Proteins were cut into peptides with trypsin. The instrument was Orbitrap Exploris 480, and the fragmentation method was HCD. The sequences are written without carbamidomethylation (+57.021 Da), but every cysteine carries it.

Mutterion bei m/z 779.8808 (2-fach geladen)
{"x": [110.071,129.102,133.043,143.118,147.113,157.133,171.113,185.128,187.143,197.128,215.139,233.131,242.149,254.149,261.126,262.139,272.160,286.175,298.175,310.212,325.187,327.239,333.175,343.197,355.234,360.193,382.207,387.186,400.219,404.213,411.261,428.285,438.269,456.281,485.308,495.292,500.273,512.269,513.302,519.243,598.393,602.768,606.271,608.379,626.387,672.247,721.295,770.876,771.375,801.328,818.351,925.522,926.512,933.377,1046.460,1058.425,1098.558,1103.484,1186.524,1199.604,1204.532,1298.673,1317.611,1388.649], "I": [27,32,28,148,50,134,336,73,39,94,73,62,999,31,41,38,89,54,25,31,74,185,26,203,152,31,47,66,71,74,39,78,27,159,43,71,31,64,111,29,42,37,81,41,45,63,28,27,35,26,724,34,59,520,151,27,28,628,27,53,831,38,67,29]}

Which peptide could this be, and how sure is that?
GLAITGIDPDSDAADK 99%

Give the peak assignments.
129.102: y1-18
143.118: a2
147.113: y1
157.133: LA-28 internal
171.113: b2
185.128: LA internal
187.143: IT-28 internal
197.128: IT-18 internal
215.139: IT internal
242.149: b3
254.149: ITG-18 internal
262.139: y2
272.160: ITG internal
286.175: AIT internal
327.239: a4
333.175: y3
343.197: AITG internal
355.234: b4
387.186: y4-17
404.213: y4
428.285: a5
438.269: b5-18
456.281: b5
485.308: a6
495.292: b6-18
513.302: b6
519.243: y5
598.393: a7
602.768: y12^2+
606.271: y6
608.379: b7-18
626.387: b7
721.295: y7
770.876: precursor-18^2+
771.375: precursor-17^2+
801.328: y8-17
818.351: y8
933.377: y9
1046.460: y10
1103.484: y11
1186.524: y12-18
1204.532: y12
1317.611: y13
1388.649: y14